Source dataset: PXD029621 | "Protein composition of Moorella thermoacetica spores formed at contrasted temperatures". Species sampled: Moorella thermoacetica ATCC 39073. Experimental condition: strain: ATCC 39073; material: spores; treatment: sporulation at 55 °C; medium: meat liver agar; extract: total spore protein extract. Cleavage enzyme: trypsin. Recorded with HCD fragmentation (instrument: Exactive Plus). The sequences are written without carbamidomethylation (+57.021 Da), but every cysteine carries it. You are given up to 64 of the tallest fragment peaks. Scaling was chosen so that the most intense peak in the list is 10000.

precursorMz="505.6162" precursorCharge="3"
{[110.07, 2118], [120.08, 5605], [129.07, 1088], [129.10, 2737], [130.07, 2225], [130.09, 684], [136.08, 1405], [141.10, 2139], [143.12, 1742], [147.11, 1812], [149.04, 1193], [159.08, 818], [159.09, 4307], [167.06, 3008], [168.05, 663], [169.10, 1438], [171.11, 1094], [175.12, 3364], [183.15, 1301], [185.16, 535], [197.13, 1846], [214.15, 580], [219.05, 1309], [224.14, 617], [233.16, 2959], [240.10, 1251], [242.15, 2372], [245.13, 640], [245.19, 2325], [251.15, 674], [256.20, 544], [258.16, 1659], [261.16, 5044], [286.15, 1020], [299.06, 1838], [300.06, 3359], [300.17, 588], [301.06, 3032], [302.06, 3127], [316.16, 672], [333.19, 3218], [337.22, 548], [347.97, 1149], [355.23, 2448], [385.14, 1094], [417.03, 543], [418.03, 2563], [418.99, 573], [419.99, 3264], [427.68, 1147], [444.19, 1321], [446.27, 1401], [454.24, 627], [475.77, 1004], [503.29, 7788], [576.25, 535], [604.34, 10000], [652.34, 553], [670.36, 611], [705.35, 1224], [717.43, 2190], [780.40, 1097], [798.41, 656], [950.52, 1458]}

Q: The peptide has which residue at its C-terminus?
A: R (arginine).

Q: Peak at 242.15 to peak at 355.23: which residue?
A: Gap 113.08: leucine or isoleucine (L/I), residue mass 113.08.

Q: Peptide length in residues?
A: 13 amino acid residues.

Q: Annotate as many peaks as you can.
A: 175.12 is y1 +R | 333.19 is y3 +AS | 446.27 is y4 +L | 503.29 is y5 +G | 604.34 is y6 +T | 717.43 is y7 +I | 242.15 is b2 +QL | 355.23 is b3 +I | 670.36 is b5 +WE | 798.41 is b6 +Q | 245.13 is y2-NH3 | 316.16 is y3-NH3 | 224.14 is b2-H2O | 337.22 is b3-H2O | 652.34 is b5-H2O | 780.40 is b6-H2O | 214.15 is a2 | 444.19 is int WEQ | 159.09 is imm. W

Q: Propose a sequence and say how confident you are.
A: QLIWEQITGLASR
Confidence: 99%

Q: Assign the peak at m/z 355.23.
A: The ion observed at m/z 355.23 is b3. It represents the first 3 residues (QLI), charge 1+.